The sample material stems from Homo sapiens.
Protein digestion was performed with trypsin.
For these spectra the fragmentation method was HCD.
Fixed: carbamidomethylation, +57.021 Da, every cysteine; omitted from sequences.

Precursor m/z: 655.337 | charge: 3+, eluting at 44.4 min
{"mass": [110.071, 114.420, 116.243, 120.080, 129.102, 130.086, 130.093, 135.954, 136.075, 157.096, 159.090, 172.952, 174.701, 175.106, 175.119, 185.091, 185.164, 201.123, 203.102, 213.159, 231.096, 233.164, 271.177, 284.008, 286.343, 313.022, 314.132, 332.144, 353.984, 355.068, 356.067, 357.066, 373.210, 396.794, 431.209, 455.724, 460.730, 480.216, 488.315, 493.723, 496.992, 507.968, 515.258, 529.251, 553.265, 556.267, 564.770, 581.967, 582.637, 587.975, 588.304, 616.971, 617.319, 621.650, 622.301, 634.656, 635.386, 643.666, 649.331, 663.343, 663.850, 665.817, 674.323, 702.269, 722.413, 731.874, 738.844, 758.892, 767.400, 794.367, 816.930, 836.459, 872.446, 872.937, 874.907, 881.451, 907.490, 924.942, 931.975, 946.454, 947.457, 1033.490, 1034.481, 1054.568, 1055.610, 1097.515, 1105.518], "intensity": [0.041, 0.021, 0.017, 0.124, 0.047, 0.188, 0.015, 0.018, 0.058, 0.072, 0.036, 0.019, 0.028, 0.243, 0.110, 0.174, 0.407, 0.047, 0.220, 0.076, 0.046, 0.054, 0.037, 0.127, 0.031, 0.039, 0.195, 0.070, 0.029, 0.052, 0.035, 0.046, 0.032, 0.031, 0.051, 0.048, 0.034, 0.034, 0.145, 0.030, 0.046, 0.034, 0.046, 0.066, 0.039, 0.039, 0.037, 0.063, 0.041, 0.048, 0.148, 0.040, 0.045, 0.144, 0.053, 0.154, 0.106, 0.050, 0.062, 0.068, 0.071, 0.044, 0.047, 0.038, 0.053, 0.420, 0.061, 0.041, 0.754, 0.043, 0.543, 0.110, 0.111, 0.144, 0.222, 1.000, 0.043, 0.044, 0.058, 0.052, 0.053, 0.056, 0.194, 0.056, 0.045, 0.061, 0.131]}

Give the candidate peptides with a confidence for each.
TTEVAHRDFANSFSILR [confident, 99%]

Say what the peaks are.
y1: 175.12
y4: 488.32
y5: 635.39
y6: 722.41
y7: 836.46
y8: 907.49
y9: 1054.57
y11^2+: 663.34
y12^2+: 731.87
y13^2+: 767.40
y14^2+: 816.93
y15^2+: 881.45
y16^2+: 931.98
y16^3+: 621.65
b2: 203.10
b3: 332.14
b4: 431.21
b8^2+: 455.72
b9^2+: 529.25
b10^2+: 564.77
b13^2+: 738.84
y2-NH3: 271.18
y13-NH3^2+: 758.89
y15-H2O^2+: 872.45
y15-NH3^2+: 872.94
b2-H2O: 185.09
b3-H2O: 314.13
b10-NH3^2+: 556.27
a2: 175.11
p-H2O^3+: 649.33
internal-SI: 201.12
internal-TE: 231.10
H immonium: 110.07
F immonium: 120.08
y11^2+ iso1: 663.85